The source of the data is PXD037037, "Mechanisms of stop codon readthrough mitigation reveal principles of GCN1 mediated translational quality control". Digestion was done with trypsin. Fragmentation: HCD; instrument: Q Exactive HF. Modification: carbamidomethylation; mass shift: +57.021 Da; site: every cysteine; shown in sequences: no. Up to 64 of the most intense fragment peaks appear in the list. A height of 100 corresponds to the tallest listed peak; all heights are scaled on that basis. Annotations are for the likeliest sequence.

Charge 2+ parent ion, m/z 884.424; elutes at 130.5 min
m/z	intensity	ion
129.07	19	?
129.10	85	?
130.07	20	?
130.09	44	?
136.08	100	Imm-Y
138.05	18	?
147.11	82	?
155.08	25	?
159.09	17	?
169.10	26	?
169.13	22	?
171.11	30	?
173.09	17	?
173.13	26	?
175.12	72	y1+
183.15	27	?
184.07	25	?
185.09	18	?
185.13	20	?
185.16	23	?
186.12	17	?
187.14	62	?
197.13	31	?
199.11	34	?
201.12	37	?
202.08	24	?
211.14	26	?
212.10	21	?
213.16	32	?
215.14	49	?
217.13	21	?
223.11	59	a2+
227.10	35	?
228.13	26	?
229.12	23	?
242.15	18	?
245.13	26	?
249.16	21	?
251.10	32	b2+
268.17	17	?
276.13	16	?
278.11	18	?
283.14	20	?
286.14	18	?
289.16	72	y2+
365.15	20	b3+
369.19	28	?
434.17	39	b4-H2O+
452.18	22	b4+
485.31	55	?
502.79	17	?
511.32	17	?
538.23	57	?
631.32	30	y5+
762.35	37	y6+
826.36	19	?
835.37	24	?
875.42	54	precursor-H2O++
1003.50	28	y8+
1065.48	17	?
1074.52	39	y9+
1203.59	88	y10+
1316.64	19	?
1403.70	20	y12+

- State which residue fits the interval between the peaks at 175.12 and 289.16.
  They sit 114.04 apart, and that matches asparagine (N) (residue mass 114.04).

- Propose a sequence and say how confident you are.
  SYNSIEAQLMNIDNR 99%